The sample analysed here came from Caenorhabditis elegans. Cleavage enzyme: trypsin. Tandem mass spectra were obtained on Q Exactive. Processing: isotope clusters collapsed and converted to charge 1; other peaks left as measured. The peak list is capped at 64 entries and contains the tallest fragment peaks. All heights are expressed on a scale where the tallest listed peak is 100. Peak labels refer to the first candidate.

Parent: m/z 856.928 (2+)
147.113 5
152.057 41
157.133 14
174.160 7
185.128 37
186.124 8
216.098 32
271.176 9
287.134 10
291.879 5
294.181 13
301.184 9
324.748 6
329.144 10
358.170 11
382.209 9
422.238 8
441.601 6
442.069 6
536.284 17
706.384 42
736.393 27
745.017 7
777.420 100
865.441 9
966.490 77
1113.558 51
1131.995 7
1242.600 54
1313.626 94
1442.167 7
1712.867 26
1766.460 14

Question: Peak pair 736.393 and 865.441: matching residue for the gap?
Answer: Gap: 129.048 | Match: glutamate (E) | Residue mass: 129.043

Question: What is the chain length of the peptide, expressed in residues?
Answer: Residues: 15.

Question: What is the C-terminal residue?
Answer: Lysine, written K.

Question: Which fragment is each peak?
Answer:
mz,ion
147.113,y1+
157.133,a2+
185.128,b2+
216.098,int. SQ
287.134,int. ASQ
294.181,y2+
329.144,int. QAE
358.170,int. ASQA
382.209,b4-H2O+
422.238,y3+
536.284,y4+
736.393,y6+
865.441,y7+
966.490,y8+
1113.558,y9+
1242.600,y10+
1313.626,y11+

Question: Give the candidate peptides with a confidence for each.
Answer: IASQAEFTESLNQFK (almost certain)

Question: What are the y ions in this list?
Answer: y1, y2, y3, y4, y6, y7, y8, y9, y10 and y11.

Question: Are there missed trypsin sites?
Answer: No missed sites.

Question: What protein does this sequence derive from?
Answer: DEK_C domain-containing protein (CELE_F54D11.4, A0A486WXG9), residues 130 to 144.

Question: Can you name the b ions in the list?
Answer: b2.